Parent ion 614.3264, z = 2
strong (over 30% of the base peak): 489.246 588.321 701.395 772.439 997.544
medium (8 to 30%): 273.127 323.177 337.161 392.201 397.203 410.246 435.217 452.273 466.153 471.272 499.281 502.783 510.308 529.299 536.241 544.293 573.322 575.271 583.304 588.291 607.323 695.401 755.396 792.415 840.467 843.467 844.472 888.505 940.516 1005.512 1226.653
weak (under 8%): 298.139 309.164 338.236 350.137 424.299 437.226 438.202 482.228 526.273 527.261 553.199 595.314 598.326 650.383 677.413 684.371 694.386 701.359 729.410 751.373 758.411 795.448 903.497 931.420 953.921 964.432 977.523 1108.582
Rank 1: TEGPAALVQADR (confidence 99%)
Elemental formula: C51H86N16O19
Share of listed intensity explained: 45%
Cleavages seen: 7 of 11
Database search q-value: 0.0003
Residues whose order the peaks leave open: T1-E2, Q9-R12
Peak labels: 489.246 [y(4)+], 588.321 [y(5)+], 701.395 [y(6)+], 772.439 [y(7)+], 843.467 [y(8)+], 940.516 [y(9)+], 997.544 [y(10)+], 499.281 [y(10)++], 684.371 [y(6)-NH3+], 755.396 [y(7)-NH3+], 1108.582 [y(11)-H2O+], 438.202 [b(5)-H2O+]

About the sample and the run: Peptides were generated by digestion with trypsin.